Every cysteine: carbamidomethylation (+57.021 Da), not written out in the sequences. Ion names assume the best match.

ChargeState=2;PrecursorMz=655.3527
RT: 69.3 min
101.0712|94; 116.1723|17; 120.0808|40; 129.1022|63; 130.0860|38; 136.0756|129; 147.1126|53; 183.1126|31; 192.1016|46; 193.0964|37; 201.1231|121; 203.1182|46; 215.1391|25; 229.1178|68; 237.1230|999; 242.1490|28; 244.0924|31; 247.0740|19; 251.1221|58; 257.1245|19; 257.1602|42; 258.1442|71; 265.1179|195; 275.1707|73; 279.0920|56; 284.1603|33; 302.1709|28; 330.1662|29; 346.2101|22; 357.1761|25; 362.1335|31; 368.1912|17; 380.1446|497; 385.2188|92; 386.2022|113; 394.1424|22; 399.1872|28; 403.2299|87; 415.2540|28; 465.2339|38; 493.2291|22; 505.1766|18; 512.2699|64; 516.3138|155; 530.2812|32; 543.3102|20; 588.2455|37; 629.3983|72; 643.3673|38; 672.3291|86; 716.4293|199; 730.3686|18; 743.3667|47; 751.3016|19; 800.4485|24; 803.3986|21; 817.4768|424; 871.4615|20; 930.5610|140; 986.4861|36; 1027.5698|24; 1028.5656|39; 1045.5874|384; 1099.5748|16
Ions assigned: y(1) (147.11), y(2) (275.17), y(3) (403.23), y(4) (516.31), y(5) (629.40), y(6) (716.43), y(7) (817.48), y(8) (930.56), y(9) (1045.59), b(2) (265.12), b(3) (380.14), b(4) (493.23), y(1)-H2O (129.10), y(1)-NH3 (130.09), y(2)-H2O (257.16), y(2)-NH3 (258.14), y(3)-H2O (385.22), y(3)-NH3 (386.20), y(7)-NH3 (800.45), y(9)-H2O (1027.57), y(9)-NH3 (1028.57), b(3)-H2O (362.13), a(2) (237.12), a(4) (465.23), int SL-H2O (183.11), int SL (201.12), int IT (215.14), int LQ (242.15), int QQ (257.12), int ITS-H2O (284.16), int ITS (302.17), int DIT (330.17), int ITSL (415.25), immonium Q (101.07), immonium Y (136.08)
Best candidate: TYDITSLLQQK
Confidence: 0.99
Competing matches: none
Explained intensity: 82% | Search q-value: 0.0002 | From protein: alpha-L-rhamnosidase (PBR_1225, D8DV25) | Residues: 219-229 | Precursor neutral mass: 1308.691 Da | Stretches of unproven order: T1-Y2
Likely co-fragmented peptide: LDQFMDLIDKAPNDAQK [z=3] - b(2) (229.12), y(3) (346.21), b(3) (357.18), y(6) (672.33), y(7) (743.37), y(8) (871.46), y(9) (986.49), y(10) (1099.57)

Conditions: This sample is of Segatella baroniae B14 origin. Sample details: strain: B14; material: cells; medium: M2-B. The protease here was trypsin. Fragmentation: HCD; instrument: Q Exactive HF.